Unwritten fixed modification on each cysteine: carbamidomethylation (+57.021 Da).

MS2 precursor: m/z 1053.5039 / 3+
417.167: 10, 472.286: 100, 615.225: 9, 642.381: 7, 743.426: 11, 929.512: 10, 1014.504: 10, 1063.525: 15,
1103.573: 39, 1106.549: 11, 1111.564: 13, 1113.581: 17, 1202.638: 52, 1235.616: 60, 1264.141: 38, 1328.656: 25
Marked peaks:
y4	472.29
y6	642.38
y7	743.43
y8	929.51
y10	1103.57
y11	1202.64
y19++	1063.53
b6-H2O	615.23
Peptide: SETGEEGPM(+15.99)VTESDIQHIVSSWTGIPVEK (0.90)
PTMs: oxidation on M9
Formula: C135H212N34O51S
Calculated mass: 3157.4761 Da
Share of listed intensity explained: 57%
Source protein: Chaperone protein ClpC1, chloroplastic (CLPC1, Q9FI56)
Taxon: Arabidopsis thaliana
Neutral mass: 3157.490 Da
Peptide ends: one end was not made by the enzyme
Residues the ladder does not order: S1-V10, T11-I18, G24-I25, P26-K29

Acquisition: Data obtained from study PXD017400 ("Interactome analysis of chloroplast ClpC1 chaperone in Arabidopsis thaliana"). organism=Arabidopsis thaliana. Sample details: material: rosette leaf, StrepTactin affinity eluate. Enzyme: trypsin. Which instrument? Q Exactive.